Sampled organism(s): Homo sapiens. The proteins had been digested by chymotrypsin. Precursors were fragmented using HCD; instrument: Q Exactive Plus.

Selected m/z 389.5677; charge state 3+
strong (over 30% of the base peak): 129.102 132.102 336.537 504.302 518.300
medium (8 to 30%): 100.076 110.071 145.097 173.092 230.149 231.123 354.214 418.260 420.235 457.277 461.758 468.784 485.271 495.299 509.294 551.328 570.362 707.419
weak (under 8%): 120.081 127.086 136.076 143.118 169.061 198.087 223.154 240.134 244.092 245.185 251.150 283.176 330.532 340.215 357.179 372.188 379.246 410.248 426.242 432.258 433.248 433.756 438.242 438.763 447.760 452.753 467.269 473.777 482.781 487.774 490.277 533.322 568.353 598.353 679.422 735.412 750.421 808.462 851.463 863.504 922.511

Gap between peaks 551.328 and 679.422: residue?
The spacing comes out at 128.094. That corresponds to lysine (K), residue mass 128.095.

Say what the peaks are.
immonium H 110.071
y(1) 132.102
a(2) 145.097
b(2) 173.092
int. HL-CO 223.154
int. TK 230.149
int. EGG 244.092
y(2) 245.185
int. HL 251.150
b(3)-H2O 283.176
b(6)²⁺ 340.215
int. KEGG 372.188
int. KHL 379.246
a(4) 410.248
b(4)-H2O 420.235
b(8)²⁺ 433.248
y(8)²⁺ 433.756
b(4) 438.242
b(9)-H2O²⁺ 452.753
b(9)²⁺ 461.758
b(10)-H2O²⁺ 509.294
b(10)²⁺ 518.300
b(5)-H2O 533.322
b(5) 551.328
y(6)-H2O 598.353
b(6) 679.422
b(7) 808.462
b(9) 922.511

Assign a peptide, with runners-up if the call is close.
1. ATKHLKEGGLL (near certain)

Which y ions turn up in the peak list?
y1, y2 and y8.

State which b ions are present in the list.
b2, b4, b5, b6, b7, b8, b9 and b10.